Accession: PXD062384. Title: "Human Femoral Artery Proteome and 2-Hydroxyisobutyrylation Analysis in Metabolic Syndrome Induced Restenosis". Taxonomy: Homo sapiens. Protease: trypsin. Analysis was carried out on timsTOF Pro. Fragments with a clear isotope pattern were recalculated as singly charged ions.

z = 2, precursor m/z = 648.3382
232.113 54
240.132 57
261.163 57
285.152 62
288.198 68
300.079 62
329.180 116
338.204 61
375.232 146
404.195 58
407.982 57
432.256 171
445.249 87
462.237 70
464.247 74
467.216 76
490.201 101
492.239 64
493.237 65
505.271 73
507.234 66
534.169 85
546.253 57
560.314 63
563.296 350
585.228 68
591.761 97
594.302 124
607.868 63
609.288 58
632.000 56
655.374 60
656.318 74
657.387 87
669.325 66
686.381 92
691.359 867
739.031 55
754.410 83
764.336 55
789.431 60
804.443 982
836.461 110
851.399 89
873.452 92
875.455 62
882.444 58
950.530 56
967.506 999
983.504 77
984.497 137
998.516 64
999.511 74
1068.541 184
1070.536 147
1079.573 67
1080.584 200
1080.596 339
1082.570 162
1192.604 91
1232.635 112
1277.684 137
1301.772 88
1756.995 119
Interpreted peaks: [(288.20, "y2"), (329.18, "b3"), (375.23, "y3"), (432.26, "y4"), (464.25, "a4"), (492.24, "b4"), (563.30, "y5"), (691.36, "y6"), (804.44, "y7"), (967.51, "y8"), (1080.58, "y9")]
Top candidate: NTLYLQMGSLR
Estimated confidence: highly likely
Other possibilities: none in contention
Chemical formula: C56H94N16O17S
Mass error: -6.6 ppm
Intensity explained: 47%
Backbone bonds with an ion: 8 of 10
Order not shown by the fragments: N1-T2, L10-R11